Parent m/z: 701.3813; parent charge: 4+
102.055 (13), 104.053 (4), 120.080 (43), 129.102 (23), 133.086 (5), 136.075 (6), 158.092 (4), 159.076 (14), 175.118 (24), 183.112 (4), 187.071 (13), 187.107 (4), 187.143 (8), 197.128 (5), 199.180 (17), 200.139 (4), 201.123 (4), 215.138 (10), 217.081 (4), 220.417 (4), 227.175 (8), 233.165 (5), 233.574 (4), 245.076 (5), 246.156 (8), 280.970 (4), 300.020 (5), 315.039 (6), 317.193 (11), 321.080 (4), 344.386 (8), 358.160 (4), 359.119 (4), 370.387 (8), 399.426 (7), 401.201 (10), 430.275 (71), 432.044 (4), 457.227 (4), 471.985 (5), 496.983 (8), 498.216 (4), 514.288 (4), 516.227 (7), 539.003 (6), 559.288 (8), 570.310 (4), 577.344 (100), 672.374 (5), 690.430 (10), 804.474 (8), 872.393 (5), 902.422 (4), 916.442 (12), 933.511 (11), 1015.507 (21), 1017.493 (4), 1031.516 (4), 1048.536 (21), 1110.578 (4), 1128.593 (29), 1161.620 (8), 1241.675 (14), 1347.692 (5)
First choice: LKDMALEDVLIITGELDENLFLAAR - very high, 99%
Mods: none | Formula: C125H208N30O40S | Calculated monoisotopic mass: 2801.4885 Da | Precursor error: +2.7 ppm | Residues the ladder does not order: L1-A5, E7-D8, I12-T13, G14-E15
Annotation: y5 577.344, y4 430.275, imm F 120.080, b10 1128.593, y1 175.118, y9 1048.536, b9 1015.507, int LI-28 199.180, b11 1241.675, int TG 159.076, int GE 187.071, imm E 102.055, b8 916.442, y8 933.511, y3 317.193, y6 690.430, int IT 215.138, int ITGE 401.201, y7 804.474, int LI 227.175, b5 559.288, y2 246.156, y10 1161.620, int IT-28 187.143, y12 1347.692, int ED 245.076, b6 672.374, int IT-18 197.128, imm M 104.053, int LED 358.160, y9-17 1031.516, b10-18 1110.578, int ED-28 217.081, int DEN 359.119, int LEDV 457.227, y1-17 158.092

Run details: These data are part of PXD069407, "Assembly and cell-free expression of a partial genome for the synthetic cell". Sample conditions: material: cell-free expression reaction (PURE system); time: 16 h at 37 °C; extract: tryptic digest. Protease used: trypsin. For these measurements the instrument was Q Exactive.